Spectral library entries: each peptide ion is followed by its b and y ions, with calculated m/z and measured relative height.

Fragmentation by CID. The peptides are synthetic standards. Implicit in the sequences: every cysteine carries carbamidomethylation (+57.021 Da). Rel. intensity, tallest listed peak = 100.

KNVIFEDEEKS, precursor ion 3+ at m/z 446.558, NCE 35
228.152 (11) [b4²⁺]
234.145 (9) [y2]
243.145 (4) [b2]
246.619 (3) [y4²⁺]
301.687 (15) [b5²⁺]
304.132 (28) [y5²⁺]
342.214 (16) [b3]
363.187 (20) [y3]
366.208 (56) [b6²⁺]
368.653 (27) [y6²⁺]
423.721 (29) [b7²⁺]
455.298 (63) [b4]
488.243 (19) [b8²⁺]
492.230 (20) [y4]
498.730 (14) [y8²⁺]
548.264 (20) [y9²⁺]
552.764 (15) [b9²⁺]
602.366 (36) [b5]
605.285 (11) [y10²⁺]
607.257 (84) [y5]
616.812 (100) [b10²⁺]
731.409 (20) [b6]
736.300 (14) [y6]
846.436 (4) [b7]
883.368 (6) [y7]
1104.521 (5) [b9]

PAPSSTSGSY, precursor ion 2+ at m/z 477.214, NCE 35
169.097 (4) [b2]
182.081 (63) [y1]
266.150 (6) [b3]
269.113 (19) [y2]
326.135 (26) [y3]
353.182 (15) [b4]
413.167 (79) [y4]
440.214 (28) [b5]
514.214 (40) [y5]
541.262 (100) [b6]
601.246 (18) [y6]
628.294 (43) [b7]
685.315 (20) [b8]
688.278 (2) [y7]
772.347 (97) [b9]
785.331 (4) [y8]

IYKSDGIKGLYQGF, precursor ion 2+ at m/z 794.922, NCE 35
277.155 (6) [b2]
351.166 (8) [y3]
389.211 (3) [b7²⁺]
405.250 (7) [b3]
406.719 (2) [y7²⁺]
453.258 (3) [b8²⁺]
463.261 (2) [y8²⁺]
481.769 (2) [b9²⁺]
491.771 (1) [y9²⁺]
492.282 (9) [b4]
514.230 (18) [y4]
538.311 (3) [b10²⁺]
592.801 (4) [y11²⁺]
607.309 (31) [b5]
619.843 (13) [b11²⁺]
627.314 (16) [y5]
656.848 (100) [y12²⁺]
664.330 (16) [b6]
684.335 (76) [y6]
712.383 (76) [b13²⁺]
738.380 (48) [y13²⁺]
777.414 (83) [b7]
812.430 (47) [y7]
905.509 (38) [b8]
925.514 (9) [y8]
962.531 (18) [b9]
982.536 (53) [y9]
1075.615 (49) [b10]
1097.563 (23) [y10]
1184.595 (70) [y11]
1238.678 (43) [b11]
1312.690 (16) [y12]
1366.737 (4) [b12]
1423.758 (1) [b13]

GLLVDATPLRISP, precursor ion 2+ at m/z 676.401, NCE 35
203.103 (3) [y2]
284.197 (4) [b3]
316.187 (2) [y3]
383.265 (3) [b4]
472.288 (6) [y4]
498.292 (3) [b5]
518.811 (5) [b10²⁺]
534.806 (3) [y10²⁺]
569.329 (15) [b6]
575.353 (12) [b11²⁺]
585.372 (5) [y5]
591.348 (3) [y11²⁺]
618.869 (100) [b12²⁺]
647.890 (16) [y12²⁺]
670.377 (2) [b7]
682.425 (19) [y6]
767.430 (1) [b8]
783.472 (11) [y7]
854.509 (7) [y8]
880.514 (3) [b9]
969.536 (11) [y9]
1036.615 (8) [b10]
1068.605 (4) [y10]
1149.699 (15) [b11]
1236.731 (28) [b12]

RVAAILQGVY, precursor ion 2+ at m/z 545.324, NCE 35
182.081 (6) [y1]
327.214 (1) [b3]
338.171 (3) [y3]
376.742 (2) [b7²⁺]
398.251 (6) [b4]
405.253 (17) [b8²⁺]
454.787 (100) [b9²⁺]
466.230 (5) [y4]
511.335 (10) [b5]
579.314 (9) [y5]
624.419 (6) [b6]
692.398 (2) [y6]
752.478 (9) [b7]
809.499 (13) [b8]
908.568 (14) [b9]

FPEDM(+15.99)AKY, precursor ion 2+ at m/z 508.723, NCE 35
182.081 (21) [y1]
245.128 (7) [b2]
310.176 (4) [y2]
374.171 (5) [b3]
381.213 (3) [y3]
386.663 (3) [y6²⁺]
418.186 (15) [b7²⁺]
435.189 (100) [y7²⁺]
489.198 (8) [b4]
528.249 (6) [y4]
636.233 (5) [b5]
643.276 (9) [y5]
707.271 (19) [b6]
772.318 (25) [y6]
835.365 (30) [b7]
869.371 (14) [y7]